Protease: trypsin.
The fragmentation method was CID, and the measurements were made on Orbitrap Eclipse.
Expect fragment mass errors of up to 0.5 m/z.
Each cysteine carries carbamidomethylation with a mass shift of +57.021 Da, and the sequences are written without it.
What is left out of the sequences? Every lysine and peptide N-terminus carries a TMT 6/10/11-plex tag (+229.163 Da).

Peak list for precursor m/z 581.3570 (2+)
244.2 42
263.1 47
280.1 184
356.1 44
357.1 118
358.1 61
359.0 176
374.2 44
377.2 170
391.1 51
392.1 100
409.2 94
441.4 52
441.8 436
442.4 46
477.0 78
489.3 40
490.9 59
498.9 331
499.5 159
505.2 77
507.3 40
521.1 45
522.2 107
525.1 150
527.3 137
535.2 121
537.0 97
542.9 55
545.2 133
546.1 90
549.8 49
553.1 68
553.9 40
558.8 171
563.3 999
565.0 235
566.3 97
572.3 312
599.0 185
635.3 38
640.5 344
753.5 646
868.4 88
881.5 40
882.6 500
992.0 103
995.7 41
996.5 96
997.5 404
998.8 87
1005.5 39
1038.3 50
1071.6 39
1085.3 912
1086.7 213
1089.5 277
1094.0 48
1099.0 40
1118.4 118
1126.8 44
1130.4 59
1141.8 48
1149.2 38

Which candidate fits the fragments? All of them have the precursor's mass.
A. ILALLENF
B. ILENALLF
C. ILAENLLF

Candidate A. Matching the b and y ions to the spectrum gives 9 for A, 2 for B and 4 for C.

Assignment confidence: 99%
Annotation: 263.1 is y2-NH3+, 280.1 is y2+, 391.1 is y3-H2O+, 392.1 is y3-NH3+, 409.2 is y3+, 499.5 is a3+, 505.2 is y4-NH3+, 522.2 is y4+, 527.3 is b3+, 572.3 is precursor-H2O++, 635.3 is y5+, 640.5 is b4+, 753.5 is b5+, 882.6 is b6+, 996.5 is b7+